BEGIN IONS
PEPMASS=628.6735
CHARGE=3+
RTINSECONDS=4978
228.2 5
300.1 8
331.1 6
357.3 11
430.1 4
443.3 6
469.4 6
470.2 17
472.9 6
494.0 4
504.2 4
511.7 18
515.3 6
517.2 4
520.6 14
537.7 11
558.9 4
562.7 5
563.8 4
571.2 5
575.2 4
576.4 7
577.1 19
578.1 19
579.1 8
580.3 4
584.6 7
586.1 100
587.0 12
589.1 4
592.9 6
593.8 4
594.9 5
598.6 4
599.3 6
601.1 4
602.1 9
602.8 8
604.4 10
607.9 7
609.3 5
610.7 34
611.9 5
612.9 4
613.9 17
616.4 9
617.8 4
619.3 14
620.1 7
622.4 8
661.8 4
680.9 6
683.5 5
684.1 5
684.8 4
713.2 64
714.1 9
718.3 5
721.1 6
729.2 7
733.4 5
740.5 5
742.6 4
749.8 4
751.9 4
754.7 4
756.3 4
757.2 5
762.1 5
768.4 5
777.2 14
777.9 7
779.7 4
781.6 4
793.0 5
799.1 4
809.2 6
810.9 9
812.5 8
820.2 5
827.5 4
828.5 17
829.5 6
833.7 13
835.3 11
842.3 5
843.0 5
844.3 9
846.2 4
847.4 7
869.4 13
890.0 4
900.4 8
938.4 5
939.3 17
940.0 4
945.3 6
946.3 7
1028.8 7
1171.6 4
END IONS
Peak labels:
- y3, 331.1
- y5, 515.3
- y8, 844.3
- y10^2, 537.7
- y11, 1171.6
- y11^2, 586.1
- b6, 713.2
- b6^2, 357.3
- b8, 939.3
- b8^2, 470.2
- b9^2, 520.6
- b10^2, 578.1
- b14^2, 777.2
- b15^2, 833.7
- b16^2, 869.4
- y11-H2O^2, 577.1
- b9-H2O^2, 511.7
- b6+i, 714.1
Leading candidate: NRIDLTPETDVDAILAK (confident, 99%)
PTMs: none | Matched intensity: 41% | Observed mass: 1882.999 Da | Stretches of unproven order: N1-T6, V11-D12, A13-I14

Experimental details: Proteolysis was carried out with trypsin. Mass spectrometer: Orbitrap Fusion Lumos. Fragmentation method: CID. Fragments were measured at unit resolution, so match them within 0.5 m/z.